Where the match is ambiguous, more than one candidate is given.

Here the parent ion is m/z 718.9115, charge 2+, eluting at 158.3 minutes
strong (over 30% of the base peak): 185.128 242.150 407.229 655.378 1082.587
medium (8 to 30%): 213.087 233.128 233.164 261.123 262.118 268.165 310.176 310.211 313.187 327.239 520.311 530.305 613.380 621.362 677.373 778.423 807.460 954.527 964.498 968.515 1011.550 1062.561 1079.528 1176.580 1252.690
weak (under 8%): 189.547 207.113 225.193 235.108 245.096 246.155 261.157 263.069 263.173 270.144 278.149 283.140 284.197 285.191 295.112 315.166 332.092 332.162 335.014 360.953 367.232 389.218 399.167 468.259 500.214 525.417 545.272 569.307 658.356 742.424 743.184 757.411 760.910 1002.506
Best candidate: ALGIAGFSVTIPYK (prob. 99%)
Modifications: none; Molecular formula: C69H109N15O18; Calculated monoisotopic mass: 1435.8075 Da; Precursor mass error: +0.7 ppm; Protein: Shikimate dehydrogenase (NADP(+)) (aroE, Q8KBH8); Organism: Chlorobaculum tepidum
What each peak is:
407.23  y3
242.15  b3
1082.59  y10
185.13  b2
1011.55  y9
807.46  y7
261.12  PY internal
1252.69  y12
233.13  PY-CO internal
621.36  y5
954.53  y8
310.18  y2
520.31  y4
207.11  FS-CO internal
389.22  y3-H2O
284.20  LGI internal
235.11  FS internal

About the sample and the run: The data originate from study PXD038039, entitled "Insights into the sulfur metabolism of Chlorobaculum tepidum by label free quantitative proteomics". The specimen is from Chlorobaculum tepidum TLS. The proteins had been digested by trypsin. Acquired with HCD fragmentation.